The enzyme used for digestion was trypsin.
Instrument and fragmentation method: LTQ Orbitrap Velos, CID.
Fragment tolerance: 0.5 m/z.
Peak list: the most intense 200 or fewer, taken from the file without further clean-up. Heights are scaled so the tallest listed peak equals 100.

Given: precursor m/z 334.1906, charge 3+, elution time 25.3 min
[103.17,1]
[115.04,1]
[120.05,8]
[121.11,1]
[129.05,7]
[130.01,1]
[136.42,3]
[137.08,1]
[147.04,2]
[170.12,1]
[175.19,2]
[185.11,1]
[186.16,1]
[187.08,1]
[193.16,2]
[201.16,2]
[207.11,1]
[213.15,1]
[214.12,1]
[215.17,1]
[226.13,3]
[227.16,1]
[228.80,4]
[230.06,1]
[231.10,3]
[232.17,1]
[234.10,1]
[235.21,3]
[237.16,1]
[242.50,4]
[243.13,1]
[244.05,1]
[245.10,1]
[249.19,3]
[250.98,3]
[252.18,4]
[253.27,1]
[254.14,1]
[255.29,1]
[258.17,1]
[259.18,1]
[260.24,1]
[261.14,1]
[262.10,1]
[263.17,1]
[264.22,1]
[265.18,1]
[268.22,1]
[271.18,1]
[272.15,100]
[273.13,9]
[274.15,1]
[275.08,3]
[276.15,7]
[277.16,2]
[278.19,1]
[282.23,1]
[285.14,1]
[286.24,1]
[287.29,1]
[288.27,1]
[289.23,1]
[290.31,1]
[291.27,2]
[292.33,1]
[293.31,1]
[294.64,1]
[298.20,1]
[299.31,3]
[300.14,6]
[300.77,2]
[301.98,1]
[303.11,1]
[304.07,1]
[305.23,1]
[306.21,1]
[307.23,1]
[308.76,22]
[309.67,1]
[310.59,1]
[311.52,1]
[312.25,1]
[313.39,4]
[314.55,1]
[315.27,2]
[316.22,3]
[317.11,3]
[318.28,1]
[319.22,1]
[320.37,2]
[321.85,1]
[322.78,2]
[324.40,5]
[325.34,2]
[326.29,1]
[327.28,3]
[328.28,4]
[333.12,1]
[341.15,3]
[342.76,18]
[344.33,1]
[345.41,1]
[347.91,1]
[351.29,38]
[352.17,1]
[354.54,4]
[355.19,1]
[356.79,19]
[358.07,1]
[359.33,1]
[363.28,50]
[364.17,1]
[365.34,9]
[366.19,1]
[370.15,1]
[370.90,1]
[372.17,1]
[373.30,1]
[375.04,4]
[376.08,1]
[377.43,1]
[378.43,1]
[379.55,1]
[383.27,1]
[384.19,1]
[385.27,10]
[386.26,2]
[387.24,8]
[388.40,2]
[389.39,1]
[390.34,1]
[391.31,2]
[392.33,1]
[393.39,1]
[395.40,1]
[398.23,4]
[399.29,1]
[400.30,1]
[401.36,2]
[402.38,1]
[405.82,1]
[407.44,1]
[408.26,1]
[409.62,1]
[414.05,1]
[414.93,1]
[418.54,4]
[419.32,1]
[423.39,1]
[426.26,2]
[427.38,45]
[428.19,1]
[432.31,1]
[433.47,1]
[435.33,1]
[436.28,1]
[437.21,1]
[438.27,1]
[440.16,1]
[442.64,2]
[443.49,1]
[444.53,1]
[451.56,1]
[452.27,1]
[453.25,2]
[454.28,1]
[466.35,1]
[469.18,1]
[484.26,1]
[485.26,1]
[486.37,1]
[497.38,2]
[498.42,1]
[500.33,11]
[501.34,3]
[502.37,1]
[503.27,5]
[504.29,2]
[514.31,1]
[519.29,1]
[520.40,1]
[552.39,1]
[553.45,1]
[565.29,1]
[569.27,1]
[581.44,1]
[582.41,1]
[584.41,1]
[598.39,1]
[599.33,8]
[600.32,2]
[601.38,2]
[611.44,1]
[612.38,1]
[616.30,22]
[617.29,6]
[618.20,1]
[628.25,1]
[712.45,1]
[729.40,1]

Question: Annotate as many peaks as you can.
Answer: 120.05 imm(F), 272.15 y2, 276.15 b2, 308.76 b5(2+), 363.28 y6(2+), 365.34 b6(2+), 385.27 y3, 386.26 y3 13C, 427.38 y7(2+), 500.33 y4, 616.30 b5, 617.29 b5 13C

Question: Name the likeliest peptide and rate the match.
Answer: FKPQDIPR (99%)